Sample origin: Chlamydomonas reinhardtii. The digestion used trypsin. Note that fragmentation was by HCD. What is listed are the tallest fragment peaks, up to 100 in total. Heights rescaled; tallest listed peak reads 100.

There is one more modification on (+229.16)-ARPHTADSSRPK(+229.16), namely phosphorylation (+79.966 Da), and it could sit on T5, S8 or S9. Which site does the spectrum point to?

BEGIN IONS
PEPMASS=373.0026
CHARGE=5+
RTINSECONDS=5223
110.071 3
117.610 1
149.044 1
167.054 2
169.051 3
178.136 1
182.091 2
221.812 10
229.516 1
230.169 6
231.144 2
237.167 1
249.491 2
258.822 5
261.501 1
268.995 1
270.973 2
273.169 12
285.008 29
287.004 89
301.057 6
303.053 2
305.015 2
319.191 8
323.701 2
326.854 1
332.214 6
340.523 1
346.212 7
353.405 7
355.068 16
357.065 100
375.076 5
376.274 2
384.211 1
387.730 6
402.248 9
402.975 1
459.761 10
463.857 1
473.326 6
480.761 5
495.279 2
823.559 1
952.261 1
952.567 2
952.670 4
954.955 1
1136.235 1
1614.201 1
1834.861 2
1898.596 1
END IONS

The signal assigned to y(5)²⁺ at 402.248, y(6)²⁺ at 459.761 and y(7)²⁺ at 495.279 is compatible with T5 and not with S8. A fit to y(5)²⁺ at 402.248, y(6)²⁺ at 459.761 and y(7)²⁺ at 495.279 is obtained with T5 and not with S9. The residue carrying it is T5: (+229.16)-ARPHT(+79.97)ADSSRPK(+229.16).

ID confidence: secure
Fragment annotation: 110.07 [imm. H]; 230.17 [whole tag]; 231.14 [b(4)³⁺]; 237.17 [y(2)²⁺]; 346.21 [b(4)²⁺]; 353.41 [p-H3PO4⁵⁺]; 376.27 [y(1)]; 387.73 [b(5)-H3PO4²⁺]; 402.25 [y(5)²⁺]; 459.76 [y(6)²⁺]; 473.33 [y(2)]; 480.76 [b(7)-H3PO4²⁺]; 495.28 [y(7)²⁺]